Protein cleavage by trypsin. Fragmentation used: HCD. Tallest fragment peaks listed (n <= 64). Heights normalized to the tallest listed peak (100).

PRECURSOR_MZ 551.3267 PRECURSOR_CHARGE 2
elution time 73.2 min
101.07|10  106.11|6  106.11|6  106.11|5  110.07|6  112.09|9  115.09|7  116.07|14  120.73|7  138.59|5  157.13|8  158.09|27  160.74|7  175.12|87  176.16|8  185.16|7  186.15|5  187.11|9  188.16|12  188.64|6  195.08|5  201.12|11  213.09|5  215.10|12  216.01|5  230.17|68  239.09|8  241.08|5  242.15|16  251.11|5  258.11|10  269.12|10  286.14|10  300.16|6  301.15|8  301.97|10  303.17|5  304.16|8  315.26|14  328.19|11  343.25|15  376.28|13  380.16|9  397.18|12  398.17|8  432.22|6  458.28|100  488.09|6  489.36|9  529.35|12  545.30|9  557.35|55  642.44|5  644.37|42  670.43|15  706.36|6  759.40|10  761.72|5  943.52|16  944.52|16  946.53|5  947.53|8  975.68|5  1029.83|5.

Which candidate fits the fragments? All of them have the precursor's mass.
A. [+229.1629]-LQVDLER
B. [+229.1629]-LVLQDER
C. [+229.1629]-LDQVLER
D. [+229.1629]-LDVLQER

It is D, [+229.1629]-LDVLQER. Matches (b and y ions) = 4 for A, 4 for B, 6 for C and 10 for D.

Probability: 99%
Labelled peaks: b2 458.28; y1 175.12; intact tag 230.17; b3 557.35; y5 644.37; y1-NH3 158.09; internal LQ 242.15; b4 670.43; b1 343.25; a1 315.26; internal DV 215.10; a3 529.35; internal DVL 328.19; internal QE 258.11; y6 759.40; Imm-Q 101.07; Imm-R-NH3 112.09; y4 545.30; internal DV-CO 187.11; y2 304.16; y3 432.22; a4 642.44